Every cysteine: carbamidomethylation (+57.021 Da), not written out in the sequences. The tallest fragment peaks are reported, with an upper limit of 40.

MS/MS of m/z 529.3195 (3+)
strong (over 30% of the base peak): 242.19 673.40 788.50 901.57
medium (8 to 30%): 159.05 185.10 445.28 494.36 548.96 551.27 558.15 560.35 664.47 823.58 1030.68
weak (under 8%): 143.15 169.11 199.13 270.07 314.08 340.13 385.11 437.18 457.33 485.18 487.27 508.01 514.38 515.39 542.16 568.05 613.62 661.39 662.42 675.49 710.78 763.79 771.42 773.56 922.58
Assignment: MK[+8.0142]PLVVFVLGGPGAGK[+8.0142] (75%)
Measured neutral mass: 1584.937 Da
Annotation: 551.27 (y7), 494.36 (y6), 664.47 (y8), 823.58 (b7), 560.35 (b5-NH3), 340.13 (y4), 437.18 (y5), 922.58 (b8)

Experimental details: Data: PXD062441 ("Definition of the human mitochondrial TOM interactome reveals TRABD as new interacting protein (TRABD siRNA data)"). Species sampled: Homo sapiens. Experimental condition: strain: HEK293 Flp-In T-REx; material: whole cell lysate; medium: SILAC DMEM high glucose with 10% dialyzed FBS; time: 72 h after siRNA transfection; silac mix: TRABD siRNA versus non-targeting siRNA. Digestion protease: trypsin. How were the spectra acquired? On Orbitrap Ascend, using HCD. The fragment scans are low resolution (about ±0.5 m/z).